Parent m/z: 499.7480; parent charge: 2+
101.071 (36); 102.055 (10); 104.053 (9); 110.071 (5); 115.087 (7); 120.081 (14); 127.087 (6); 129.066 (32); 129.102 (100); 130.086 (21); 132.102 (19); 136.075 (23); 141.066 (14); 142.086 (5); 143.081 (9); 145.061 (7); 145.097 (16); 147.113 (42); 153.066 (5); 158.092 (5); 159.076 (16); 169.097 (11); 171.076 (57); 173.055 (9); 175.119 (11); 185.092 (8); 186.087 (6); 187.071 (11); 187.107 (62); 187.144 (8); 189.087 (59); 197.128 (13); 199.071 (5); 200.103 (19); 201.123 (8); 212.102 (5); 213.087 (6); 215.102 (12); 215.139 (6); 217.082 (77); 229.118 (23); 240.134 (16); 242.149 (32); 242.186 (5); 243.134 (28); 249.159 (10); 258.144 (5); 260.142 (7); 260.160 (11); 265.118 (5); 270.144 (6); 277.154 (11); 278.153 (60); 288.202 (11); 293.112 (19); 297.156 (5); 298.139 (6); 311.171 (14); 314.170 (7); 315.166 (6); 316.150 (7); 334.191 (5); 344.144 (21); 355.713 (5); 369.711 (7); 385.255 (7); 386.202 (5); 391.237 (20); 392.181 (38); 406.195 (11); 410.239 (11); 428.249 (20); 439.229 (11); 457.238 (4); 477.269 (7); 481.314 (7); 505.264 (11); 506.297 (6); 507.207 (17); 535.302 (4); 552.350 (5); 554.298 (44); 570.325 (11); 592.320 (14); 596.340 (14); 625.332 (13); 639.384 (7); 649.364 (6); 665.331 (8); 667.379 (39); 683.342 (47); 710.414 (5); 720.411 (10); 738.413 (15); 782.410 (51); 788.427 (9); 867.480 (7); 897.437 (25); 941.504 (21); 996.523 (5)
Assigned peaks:
| m/z | ion |
|---|---|
| 147.113 | y1 +K |
| 278.153 | y2 +M |
| 391.237 | y3 +I |
| 554.298 | y4 +Y |
| 683.342 | y5 +E |
| 782.410 | y6 +V |
| 897.437 | y7 +D |
| 217.082 | b2 +TD |
| 316.150 | b3 +V |
| 129.102 | y1-H2O |
| 130.086 | y1-NH3 |
| 260.142 | y2-H2O |
| 665.331 | y5-H2O |
| 199.071 | b2-H2O |
| 298.139 | b3-H2O |
| 189.087 | a2 |
| 344.144 | int(DVE) |
| 392.181 | int(VEY) |
| 406.195 | int(EYI) |
| 505.264 | int(VEYI) |
| 507.207 | int(DVEY) |
| 102.055 | E immonium |
| 104.053 | M immonium |
| 136.075 | Y immonium |
Proposed sequence: TDVEYIMK
ID confidence: 99%
Molecular formula: C44H71N9O15S
Monoisotopic mass: 997.4790 Da
Matched intensity: 43%
Order not shown by the fragments: none
Looks chimeric with: ADNAEEFKGFVNR [z=3] - y1 175.119, b2 187.071, y5 592.320, y6 720.411, y7 867.480, y8 996.523

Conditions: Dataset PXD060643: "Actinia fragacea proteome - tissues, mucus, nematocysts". Sample origin: Actinia fragacea. The sample: material: nematocysts; extract: SDT buffer protein extract, trypsin digest. The enzyme used for digestion was trypsin. The measurements were made on Q Exactive HF.